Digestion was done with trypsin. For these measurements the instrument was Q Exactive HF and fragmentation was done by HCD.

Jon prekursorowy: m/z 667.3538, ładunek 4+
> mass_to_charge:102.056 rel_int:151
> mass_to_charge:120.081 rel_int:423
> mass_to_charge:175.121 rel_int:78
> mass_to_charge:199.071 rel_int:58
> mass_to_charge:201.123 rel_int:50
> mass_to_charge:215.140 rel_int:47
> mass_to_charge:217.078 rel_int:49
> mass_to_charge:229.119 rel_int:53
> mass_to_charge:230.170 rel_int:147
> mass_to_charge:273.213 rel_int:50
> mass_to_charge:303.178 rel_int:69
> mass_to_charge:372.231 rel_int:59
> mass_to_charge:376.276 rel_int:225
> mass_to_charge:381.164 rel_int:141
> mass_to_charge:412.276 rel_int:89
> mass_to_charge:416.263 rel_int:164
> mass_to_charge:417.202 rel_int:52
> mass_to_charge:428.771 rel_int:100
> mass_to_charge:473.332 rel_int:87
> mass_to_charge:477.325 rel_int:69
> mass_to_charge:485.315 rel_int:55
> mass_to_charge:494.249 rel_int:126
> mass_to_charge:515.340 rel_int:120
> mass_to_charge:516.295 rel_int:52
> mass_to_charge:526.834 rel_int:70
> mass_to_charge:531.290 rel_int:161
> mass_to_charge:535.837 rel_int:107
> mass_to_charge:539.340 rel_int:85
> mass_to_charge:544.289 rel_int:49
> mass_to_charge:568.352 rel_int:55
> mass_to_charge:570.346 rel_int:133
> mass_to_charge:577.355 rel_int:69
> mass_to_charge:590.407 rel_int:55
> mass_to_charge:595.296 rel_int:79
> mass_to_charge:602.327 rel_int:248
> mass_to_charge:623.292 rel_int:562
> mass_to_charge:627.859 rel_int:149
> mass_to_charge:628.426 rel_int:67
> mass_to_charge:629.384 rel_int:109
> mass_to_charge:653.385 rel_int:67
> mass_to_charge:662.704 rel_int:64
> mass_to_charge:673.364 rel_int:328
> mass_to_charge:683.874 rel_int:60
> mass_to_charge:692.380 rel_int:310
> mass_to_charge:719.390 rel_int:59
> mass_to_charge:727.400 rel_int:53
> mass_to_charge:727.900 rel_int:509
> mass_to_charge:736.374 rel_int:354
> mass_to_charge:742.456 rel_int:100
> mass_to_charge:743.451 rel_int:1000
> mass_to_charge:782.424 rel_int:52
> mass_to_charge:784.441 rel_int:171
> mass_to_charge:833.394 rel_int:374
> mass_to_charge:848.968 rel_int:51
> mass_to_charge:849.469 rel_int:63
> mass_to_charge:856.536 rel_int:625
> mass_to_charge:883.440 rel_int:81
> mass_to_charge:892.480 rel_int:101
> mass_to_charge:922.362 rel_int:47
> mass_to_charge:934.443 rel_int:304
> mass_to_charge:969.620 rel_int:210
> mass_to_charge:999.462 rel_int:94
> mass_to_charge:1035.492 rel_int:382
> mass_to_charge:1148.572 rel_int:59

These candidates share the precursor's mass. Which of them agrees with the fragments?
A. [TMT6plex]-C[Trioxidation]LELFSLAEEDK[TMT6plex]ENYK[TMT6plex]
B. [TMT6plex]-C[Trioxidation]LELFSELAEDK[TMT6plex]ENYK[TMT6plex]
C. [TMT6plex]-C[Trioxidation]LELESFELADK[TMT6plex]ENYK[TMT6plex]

B fits best.

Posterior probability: 0.90
Fragment ions: y1 = 376.276; y2 = 539.340; y3 = 653.385; y4 = 782.424; y5^2+ = 570.346; y6^2+ = 627.859; y7^2+ = 692.380; y8^2+ = 727.900; y9^2+ = 784.441; y10^2+ = 848.968; y11^2+ = 892.480; b1 = 381.164; b2 = 494.249; b3 = 623.292; b4 = 736.374; b5 = 883.440; y8-NH3^2+ = 719.390; a3 = 595.296; imm E = 102.056; imm F = 120.081; tag ion = 230.170; y10^2+ isotope = 849.469